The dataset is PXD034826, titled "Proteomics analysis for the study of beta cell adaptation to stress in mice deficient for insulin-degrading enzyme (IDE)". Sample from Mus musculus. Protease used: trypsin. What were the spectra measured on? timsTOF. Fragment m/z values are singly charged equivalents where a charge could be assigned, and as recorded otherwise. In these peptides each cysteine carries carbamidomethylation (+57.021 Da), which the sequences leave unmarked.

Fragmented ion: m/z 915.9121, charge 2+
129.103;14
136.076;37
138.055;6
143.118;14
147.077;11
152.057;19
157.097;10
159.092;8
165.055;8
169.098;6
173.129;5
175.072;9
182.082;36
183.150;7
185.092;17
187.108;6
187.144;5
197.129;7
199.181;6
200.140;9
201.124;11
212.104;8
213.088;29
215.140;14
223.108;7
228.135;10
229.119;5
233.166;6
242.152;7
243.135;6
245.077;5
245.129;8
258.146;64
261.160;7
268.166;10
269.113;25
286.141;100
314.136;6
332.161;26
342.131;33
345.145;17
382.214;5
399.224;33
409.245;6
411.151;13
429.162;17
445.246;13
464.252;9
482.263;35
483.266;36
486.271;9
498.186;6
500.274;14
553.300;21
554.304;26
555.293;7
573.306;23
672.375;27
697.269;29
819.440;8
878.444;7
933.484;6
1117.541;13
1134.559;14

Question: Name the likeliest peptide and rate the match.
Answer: SPFLQVFNNSPDESSY
Posterior probability: 0.99

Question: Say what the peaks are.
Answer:
136.076	immonium Y
157.097	a2
182.082	y1
185.092	b2
269.113	y2
332.161	b3
342.131	int(PDE)
429.162	int(SPDE)
445.246	b4
486.271	int(PFLQ)
555.293	b5-18
573.306	b5
672.375	b6
697.269	y6
819.440	b7
933.484	b8
1117.541	b10-17
1134.559	b10

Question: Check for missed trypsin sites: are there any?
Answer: No site was missed.